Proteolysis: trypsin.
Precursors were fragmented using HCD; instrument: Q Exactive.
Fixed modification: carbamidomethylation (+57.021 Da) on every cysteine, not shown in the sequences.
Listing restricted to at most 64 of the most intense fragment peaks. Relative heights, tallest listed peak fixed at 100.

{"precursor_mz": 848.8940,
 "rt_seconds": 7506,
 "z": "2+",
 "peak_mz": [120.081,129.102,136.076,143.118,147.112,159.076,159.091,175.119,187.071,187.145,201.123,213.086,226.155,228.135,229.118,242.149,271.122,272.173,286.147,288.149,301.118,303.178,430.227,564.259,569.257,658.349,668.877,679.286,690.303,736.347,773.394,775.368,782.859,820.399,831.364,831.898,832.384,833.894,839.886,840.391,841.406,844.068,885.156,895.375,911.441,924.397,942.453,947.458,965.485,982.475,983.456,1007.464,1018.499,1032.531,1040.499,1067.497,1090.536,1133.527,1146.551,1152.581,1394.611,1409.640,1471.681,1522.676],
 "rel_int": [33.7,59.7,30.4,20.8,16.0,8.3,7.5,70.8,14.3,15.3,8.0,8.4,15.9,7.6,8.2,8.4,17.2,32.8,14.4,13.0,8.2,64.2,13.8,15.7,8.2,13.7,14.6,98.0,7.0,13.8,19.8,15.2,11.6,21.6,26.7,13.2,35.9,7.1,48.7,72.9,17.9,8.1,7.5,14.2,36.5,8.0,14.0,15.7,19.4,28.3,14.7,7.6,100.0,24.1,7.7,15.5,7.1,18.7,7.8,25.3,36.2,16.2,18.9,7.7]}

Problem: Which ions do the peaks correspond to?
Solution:
175.12: y1+ +R
303.18: y2+ +Q
773.39: y6+
947.46: y8+ +SS
1018.50: y9+ +A
1133.53: y10+ +D
1409.64: y12+ +FE
288.15: b2+ +MR
564.26: b4+ +FE
679.29: b5+ +D
924.40: b8+ +ASS
1394.61: b12+
1522.68: b13+ +Q
271.12: b2-NH3+
839.89: parent-H2O++
159.08: internal AS
187.07: internal DA
120.08: immonium F
840.39: parent-H2O++ isotope

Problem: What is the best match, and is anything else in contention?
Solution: MRFEDASSPLMEQR
Certainty: secure
Could also be: none close